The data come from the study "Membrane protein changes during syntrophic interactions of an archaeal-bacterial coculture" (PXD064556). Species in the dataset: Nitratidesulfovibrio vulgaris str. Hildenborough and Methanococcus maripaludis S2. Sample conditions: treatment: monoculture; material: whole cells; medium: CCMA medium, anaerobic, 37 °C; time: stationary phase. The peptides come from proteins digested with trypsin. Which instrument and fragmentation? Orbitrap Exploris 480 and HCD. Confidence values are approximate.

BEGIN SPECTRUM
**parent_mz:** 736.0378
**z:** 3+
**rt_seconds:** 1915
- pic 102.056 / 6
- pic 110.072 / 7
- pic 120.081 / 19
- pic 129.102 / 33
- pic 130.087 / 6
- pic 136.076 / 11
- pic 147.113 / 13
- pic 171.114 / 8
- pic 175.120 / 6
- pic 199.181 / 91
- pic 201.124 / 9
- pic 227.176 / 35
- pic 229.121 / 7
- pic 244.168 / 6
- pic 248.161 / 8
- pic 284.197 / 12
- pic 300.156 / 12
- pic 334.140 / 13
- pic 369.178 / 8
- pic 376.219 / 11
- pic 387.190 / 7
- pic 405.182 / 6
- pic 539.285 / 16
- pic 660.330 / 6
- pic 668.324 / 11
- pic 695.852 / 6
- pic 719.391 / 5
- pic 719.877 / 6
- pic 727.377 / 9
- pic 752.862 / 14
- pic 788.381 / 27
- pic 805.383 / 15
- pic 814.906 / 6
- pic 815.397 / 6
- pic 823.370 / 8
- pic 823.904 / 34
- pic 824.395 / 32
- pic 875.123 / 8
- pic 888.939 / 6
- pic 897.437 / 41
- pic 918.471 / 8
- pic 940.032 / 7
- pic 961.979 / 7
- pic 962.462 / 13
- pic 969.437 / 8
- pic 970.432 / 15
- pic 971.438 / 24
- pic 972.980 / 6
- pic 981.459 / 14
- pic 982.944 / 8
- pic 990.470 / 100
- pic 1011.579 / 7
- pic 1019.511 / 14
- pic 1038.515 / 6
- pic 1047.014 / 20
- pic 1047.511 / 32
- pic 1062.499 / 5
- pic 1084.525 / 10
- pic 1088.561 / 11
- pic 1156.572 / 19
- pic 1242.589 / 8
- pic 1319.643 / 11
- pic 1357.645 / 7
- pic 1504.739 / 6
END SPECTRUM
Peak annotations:
| m/z | ion |
|---|---|
| 102.056 | immonium E |
| 110.072 | immonium H |
| 120.081 | immonium F |
| 129.102 | y1-H2O+ |
| 130.087 | y1-NH3+ |
| 136.076 | immonium Y |
| 147.113 | y1+ |
| 171.114 | internal LG |
| 199.181 | a2+ |
| 227.176 | b2+ |
| 248.161 | y2+ |
| 284.197 | b3+ |
| 300.156 | internal LGE |
| 334.140 | internal GEF |
| 376.219 | y4+ |
| 539.285 | y5+ |
| 660.330 | y11++ |
| 668.324 | y6+ |
| 695.852 | y12++ |
| 752.862 | y13++ |
| 788.381 | y14++ |
| 805.383 | y7+ |
| 814.906 | y15-H2O++ |
| 815.397 | y15-NH3++ |
| 823.904 | y15++ |
| 897.437 | y16++ |
| 918.471 | y8+ |
| 981.459 | y18-H2O++ |
| 990.470 | y18++ |
| 1019.511 | y9+ |
| 1038.515 | y19-NH3++ |
| 1047.014 | y19++ |
| 1047.511 | y19++ isotope |
| 1156.572 | y10+ |
| 1319.643 | y11+ |
| 1504.739 | y13+ |
Candidates, best first:
1. ILGEFAANAYHTLHEYGATK 0.99
Mods: none | Formula: C101H148N26O30 | Precursor error: +2.8 ppm | Explained intensity: 73% | Bond coverage: 18 of 19 | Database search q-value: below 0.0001 | From protein: Ribosome maturation protein SDO1 (MMP0250, Q6M0M0) | Protein's organism: Methanococcus maripaludis | Stretches of unproven order: G17-A18